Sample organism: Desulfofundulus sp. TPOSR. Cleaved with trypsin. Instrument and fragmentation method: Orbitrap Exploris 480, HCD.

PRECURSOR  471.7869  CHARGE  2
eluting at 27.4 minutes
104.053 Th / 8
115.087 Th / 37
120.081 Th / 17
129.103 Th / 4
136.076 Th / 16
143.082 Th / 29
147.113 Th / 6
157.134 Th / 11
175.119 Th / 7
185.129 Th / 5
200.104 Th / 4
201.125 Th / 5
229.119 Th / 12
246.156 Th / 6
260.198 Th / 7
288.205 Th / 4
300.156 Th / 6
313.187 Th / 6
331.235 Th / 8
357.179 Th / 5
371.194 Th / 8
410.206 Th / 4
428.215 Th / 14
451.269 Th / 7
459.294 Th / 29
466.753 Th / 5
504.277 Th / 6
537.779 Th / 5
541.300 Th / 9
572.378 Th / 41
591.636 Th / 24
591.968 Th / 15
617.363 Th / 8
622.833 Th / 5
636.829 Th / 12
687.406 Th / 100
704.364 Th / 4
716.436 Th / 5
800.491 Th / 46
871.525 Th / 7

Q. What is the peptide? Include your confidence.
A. {"AAIDLGAALK": "99%"}

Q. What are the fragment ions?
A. 115.09 a2 | 129.10 y1-18 | 143.08 b2 | 147.11 y1 | 157.13 AI-28 internal | 185.13 AI internal | 200.10 GAA internal | 201.13 ID-28 internal | 229.12 ID internal | 260.20 y2 | 300.16 AID internal | 313.19 LGAA internal | 331.24 y3 | 357.18 DLGA internal | 371.19 b4 | 459.29 y5 | 541.30 b6 | 572.38 y6 | 687.41 y7 | 800.49 y8 | 871.53 y9

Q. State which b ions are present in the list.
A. b2, b4 and b6.

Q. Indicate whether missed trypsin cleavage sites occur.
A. Missed sites: 0.